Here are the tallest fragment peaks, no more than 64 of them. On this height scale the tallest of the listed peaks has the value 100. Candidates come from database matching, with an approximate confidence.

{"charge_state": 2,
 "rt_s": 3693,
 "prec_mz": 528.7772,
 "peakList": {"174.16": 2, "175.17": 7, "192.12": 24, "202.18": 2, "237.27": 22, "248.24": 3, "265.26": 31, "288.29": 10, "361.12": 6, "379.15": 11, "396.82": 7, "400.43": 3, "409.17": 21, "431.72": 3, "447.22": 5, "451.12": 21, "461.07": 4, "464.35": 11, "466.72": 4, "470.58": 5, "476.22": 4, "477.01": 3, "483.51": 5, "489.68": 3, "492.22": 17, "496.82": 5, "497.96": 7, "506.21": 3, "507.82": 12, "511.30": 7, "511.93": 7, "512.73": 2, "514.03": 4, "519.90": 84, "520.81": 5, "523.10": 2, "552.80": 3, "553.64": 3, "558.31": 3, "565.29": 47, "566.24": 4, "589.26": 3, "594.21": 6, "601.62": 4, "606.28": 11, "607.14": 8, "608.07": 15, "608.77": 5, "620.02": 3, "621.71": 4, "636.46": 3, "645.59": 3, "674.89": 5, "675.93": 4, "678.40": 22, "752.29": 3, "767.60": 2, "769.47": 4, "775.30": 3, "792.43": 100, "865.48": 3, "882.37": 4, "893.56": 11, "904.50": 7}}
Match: YTNLNYLR - 99%
Modifications: none | Monoisotopic mass: 1055.5400 Da | Precursor error: -0.1 ppm | Intensity explained: 60% | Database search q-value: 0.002 | Taxon: Paratrimastix pyriformis | Residues whose order the peaks leave open: none
Peak identities: 175.17 = y1, 288.29 = y2, 451.12 = y3, 565.29 = y4, 678.40 = y5, 792.43 = y6, 893.56 = y7, 265.26 = b2, 379.15 = b3, 492.22 = b4, 606.28 = b5, 769.47 = b6, 882.37 = b7, 361.12 = b3-H2O, 589.26 = b5-NH3, 752.29 = b6-NH3, 865.48 = b7-NH3, 519.90 = parent-H2O^2, 566.24 = y4 isotope

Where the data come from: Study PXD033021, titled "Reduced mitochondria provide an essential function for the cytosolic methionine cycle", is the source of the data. Sample species: Paratrimastix pyriformis. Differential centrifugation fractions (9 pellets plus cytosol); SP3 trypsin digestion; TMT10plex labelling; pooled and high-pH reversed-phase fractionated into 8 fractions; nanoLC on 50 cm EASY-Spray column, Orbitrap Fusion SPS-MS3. Experimental condition: material: cells; tmt channels: differential centrifugation subcellular fractions (LOPIT). Proteolysis was carried out with trypsin. Mass spectrometer Orbitrap Fusion, fragmentation CID. MS2 resolution: low (0.5 m/z tolerance).